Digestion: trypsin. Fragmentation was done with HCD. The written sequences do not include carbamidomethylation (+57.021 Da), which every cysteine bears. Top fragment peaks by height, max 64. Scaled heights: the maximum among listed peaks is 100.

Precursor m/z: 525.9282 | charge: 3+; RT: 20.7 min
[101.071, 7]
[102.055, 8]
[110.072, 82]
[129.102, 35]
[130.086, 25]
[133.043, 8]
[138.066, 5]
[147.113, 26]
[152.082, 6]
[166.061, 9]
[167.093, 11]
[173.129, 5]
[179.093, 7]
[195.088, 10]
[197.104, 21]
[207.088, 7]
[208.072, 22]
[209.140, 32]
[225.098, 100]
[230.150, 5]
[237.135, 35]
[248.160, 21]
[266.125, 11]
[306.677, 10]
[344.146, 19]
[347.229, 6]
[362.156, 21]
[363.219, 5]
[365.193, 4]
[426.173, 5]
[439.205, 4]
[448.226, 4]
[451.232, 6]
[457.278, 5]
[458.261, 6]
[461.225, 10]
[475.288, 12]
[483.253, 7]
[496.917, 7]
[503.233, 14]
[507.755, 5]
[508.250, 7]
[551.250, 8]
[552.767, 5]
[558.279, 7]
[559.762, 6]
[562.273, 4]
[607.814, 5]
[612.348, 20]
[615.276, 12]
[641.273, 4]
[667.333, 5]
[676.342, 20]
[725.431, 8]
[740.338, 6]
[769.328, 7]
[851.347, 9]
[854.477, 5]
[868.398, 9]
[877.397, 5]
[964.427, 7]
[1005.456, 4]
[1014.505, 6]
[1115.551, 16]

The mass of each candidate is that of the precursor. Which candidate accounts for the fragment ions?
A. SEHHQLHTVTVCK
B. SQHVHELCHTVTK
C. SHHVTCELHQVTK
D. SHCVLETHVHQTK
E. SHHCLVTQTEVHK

The answer is C, SHHVTCELHQVTK. Match counts for b and y ions: 1 for A, 4 for B, 24 for C, 7 for D and 5 for E.

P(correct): 99%
Peak labels: imm Q (101.071), imm E (102.055), imm H (110.072), y1-H2O (129.102), y1-NH3 (130.086), imm C(cam) (133.043), y1 (147.113), a2 (197.104), b2-H2O (207.088), int(HV-CO) (209.140), b2 (225.098), y2-H2O (230.150), int(HV) (237.135), y2 (248.160), int(HQ) (266.125), y5++ (306.677), b3-H2O (344.146), y3 (347.229), b3 (362.156), y6++ (363.219), int(HQV) (365.193), b7++ (426.173), y11+++ (451.232), y4-H2O (457.278), y4-NH3 (458.261), b4 (461.225), y4 (475.288), y12+++ (496.917), y8++ (507.755), int(ELHQ) (508.250), b9++ (551.250), y9++ (558.279), b5 (562.273), y10++ (607.814), y5 (612.348), b10++ (615.276), y11-H2O++ (667.333), y11++ (676.342), y6 (725.431), b7 (851.347), y7 (854.477), b8 (964.427), y8 (1014.505), y9 (1115.551)